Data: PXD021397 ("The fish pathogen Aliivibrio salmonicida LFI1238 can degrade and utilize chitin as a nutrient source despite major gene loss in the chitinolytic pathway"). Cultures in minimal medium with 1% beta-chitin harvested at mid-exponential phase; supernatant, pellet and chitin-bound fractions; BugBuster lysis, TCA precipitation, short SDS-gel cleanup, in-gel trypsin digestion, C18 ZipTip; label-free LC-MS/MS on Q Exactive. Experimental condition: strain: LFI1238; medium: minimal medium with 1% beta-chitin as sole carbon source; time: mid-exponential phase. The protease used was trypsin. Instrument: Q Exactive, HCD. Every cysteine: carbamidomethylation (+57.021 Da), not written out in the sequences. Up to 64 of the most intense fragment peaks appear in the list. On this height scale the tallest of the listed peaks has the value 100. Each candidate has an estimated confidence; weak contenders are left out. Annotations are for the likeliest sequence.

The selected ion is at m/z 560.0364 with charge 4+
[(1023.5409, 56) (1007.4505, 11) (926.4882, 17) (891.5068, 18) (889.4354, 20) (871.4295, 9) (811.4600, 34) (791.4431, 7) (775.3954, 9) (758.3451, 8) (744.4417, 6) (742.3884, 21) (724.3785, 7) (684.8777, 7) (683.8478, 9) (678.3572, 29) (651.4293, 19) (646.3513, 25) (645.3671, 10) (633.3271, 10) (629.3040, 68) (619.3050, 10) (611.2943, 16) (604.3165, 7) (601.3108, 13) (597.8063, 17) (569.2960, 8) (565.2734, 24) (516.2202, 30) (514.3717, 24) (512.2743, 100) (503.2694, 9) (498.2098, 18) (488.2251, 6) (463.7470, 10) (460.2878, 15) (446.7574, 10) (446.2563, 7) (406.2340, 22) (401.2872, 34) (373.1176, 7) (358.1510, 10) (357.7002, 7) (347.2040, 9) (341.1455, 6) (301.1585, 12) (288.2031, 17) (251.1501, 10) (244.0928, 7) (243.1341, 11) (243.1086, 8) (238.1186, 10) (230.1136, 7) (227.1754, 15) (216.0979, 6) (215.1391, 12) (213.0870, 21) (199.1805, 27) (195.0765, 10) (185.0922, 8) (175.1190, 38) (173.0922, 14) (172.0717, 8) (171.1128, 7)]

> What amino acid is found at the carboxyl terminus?
Arginine (R)

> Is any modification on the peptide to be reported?
Modifications to report: none.

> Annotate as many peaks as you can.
{"175.12": "y1 +R", "288.20": "y2 +L", "401.29": "y3 +I", "514.37": "y4 +I", "651.43": "y5 +H", "811.46": "y6 +C", "406.23": "y6 2+", "926.49": "y7 +D", "463.75": "y7 2+", "1023.54": "y8 +P", "512.27": "y8 2+", "569.30": "y9 2+ +N", "597.81": "y10 2+ +G", "633.33": "y11 2+ +A", "683.85": "y12 2+ +T", "358.15": "b3 +YGH", "516.22": "b5 +SA", "629.30": "b6 +I", "742.39": "b7 +I", "871.43": "b8 +E", "503.27": "y8-H2O 2+", "498.21": "b5-H2O", "611.29": "b6-H2O", "724.38": "b7-H2O", "488.23": "a5", "601.31": "a6", "172.07": "internal-GN", "173.09": "internal-TA", "185.09": "internal-PD-CO", "199.18": "internal-II-CO", "213.09": "internal-PD", "215.14": "internal-IE-CO", "227.18": "internal-II", "230.11": "internal-TAG", "243.11": "internal-AGN", "243.13": "internal-IE", "373.12": "internal-PDC"}

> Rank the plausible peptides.
1) YGHSAIIETAGNPDCHIILR, high
Likely interfering peptide: HLNAEIINEGEIATR, charge 3, m/z 560.63; its peaks: b2 251.15, y3 347.20, y4 460.29, b5 565.27, y6 646.35, b6 678.36, y7 775.40, b7 791.44, y8 889.44